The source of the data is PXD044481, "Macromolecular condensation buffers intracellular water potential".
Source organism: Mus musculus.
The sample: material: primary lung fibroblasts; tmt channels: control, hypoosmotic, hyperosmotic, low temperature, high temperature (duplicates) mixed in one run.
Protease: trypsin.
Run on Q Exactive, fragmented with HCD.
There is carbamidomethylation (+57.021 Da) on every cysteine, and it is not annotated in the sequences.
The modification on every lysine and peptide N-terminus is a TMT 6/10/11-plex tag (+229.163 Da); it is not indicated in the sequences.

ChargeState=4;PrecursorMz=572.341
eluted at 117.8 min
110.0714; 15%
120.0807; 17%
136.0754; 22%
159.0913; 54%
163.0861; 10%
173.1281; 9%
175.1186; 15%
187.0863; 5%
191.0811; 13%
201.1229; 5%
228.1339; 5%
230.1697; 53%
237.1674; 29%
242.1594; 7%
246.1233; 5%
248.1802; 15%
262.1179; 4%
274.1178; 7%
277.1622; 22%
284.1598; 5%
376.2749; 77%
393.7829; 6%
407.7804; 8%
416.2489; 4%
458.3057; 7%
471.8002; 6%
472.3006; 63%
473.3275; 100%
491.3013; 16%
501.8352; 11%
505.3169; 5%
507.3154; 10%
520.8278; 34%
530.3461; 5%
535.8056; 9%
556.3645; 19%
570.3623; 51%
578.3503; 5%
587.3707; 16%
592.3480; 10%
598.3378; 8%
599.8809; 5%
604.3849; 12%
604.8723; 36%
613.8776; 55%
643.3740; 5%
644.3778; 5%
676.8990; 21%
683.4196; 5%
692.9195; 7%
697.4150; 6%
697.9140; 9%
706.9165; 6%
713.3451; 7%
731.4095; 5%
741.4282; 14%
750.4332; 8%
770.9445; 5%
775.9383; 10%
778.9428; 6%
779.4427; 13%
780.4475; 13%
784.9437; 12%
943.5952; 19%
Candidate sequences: {"KNLEPVSWSSLNPK": "99%"}
PTMs: only the fixed ones; Backbone bonds with an ion: 10 of 13; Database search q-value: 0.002; From protein: Ephrin-B1 (Efnb1, P52795); Taxon: Mus musculus; Stretches of unproven order: K1-L3, S10-L11
Fragment assignments: y_1 +K = 376.2749, y_2 +P = 473.3275, y_2^2 = 237.1674, y_3 +N = 587.3707, b_3^2 +KNL = 407.7804, b_4 +E = 943.5952, b_4^2 = 472.3006, b_5^2 +P = 520.8278, b_6^2 +V = 570.3623, b_7^2 +S = 613.8776, b_8^2 +W = 706.9165, b_9^2 +S = 750.4332, b_7-18^2 = 604.8723, b_8-18^2 = 697.9140, b_9-18^2 = 741.4282, b_10-18^2 = 784.9437, int. SL-28 = 173.1281, int. SL = 201.1229, int. NL = 228.1339, int. SW-28 = 246.1233, int. SW = 274.1178, int. PVS = 284.1598, immonium W = 159.0913, intact tag = 230.1697